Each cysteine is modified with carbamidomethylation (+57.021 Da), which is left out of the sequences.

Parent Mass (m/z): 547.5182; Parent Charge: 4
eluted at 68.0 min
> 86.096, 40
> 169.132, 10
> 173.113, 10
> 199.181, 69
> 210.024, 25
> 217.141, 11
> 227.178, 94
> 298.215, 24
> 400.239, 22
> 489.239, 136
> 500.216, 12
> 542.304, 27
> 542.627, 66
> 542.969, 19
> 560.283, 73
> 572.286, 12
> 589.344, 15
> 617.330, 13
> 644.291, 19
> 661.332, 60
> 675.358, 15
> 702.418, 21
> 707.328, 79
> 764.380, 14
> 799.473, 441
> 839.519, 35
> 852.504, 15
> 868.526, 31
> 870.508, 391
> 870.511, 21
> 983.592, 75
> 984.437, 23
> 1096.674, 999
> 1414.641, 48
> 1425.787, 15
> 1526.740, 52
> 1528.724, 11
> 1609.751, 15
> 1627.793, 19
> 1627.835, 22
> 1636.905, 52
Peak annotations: 489.239 -> y_4, 560.283 -> y_5, 661.332 -> y_6, 984.437 -> b_8, 707.328 -> b_12^2+, 1526.740 -> b_13, 1627.793 -> b_14, 644.291 -> y_6-NH3, 1609.751 -> b_14-H2O, 86.096 -> Imm-L/I
Interpretation: AMDMLREHCIVGITANEAR (fairly high, 90%)
Molecular formula: C89H151N29O29S3
Monoisotopic mass: 2186.0395 Da
Intensity explained: 16%
Bond coverage: 5 of 18
Residues the ladder does not order: A1-H8, C9-G12, N16-R19

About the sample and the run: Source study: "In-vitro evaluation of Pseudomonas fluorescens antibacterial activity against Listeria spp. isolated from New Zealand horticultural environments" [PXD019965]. The origin of the sample is Pseudomonas fluorescens. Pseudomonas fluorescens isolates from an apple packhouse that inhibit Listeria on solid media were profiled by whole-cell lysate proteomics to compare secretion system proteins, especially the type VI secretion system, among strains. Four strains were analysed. Sample details: material: cells; medium: BHI broth; time: 24 h growth; extract: whole-cell lysate, tryptic digest. Digestion of the proteins employed trypsin. MS used: TripleTOF 6600.